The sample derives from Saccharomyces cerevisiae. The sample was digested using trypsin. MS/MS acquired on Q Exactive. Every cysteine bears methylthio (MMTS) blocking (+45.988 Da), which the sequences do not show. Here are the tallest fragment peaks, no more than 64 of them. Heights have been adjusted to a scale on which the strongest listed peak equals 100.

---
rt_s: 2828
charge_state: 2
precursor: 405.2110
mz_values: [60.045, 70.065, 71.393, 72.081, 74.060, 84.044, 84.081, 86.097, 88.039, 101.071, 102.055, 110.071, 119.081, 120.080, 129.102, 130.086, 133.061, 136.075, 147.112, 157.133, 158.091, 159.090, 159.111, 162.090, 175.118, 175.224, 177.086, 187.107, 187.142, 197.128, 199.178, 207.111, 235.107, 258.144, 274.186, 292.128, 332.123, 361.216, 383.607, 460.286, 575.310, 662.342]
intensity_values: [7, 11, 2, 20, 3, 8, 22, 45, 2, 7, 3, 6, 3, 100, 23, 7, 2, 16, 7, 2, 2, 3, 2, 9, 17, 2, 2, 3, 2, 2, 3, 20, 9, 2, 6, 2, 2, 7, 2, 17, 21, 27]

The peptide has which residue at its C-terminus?
It is arginine (R).

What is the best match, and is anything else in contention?
FSDVSVR
Estimated probability: 0.99
Not ruled out: nothing close

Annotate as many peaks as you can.
- imm(S), 60.045
- imm(V), 72.081
- imm(D), 88.039
- imm(F), 120.080
- y1-NH3, 158.091
- internal VS-CO, 159.111
- y1, 175.118
- internal VS, 187.107
- a2, 207.111
- b2, 235.107
- y2, 274.186
- b3-H2O, 332.123
- y3, 361.216
- y4, 460.286
- y5, 575.310
- y6, 662.342

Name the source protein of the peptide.
DSC E3 ubiquitin ligase complex subunit 3 (DSC3, Q12015), residues 30 to 36.

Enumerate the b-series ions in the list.
b2.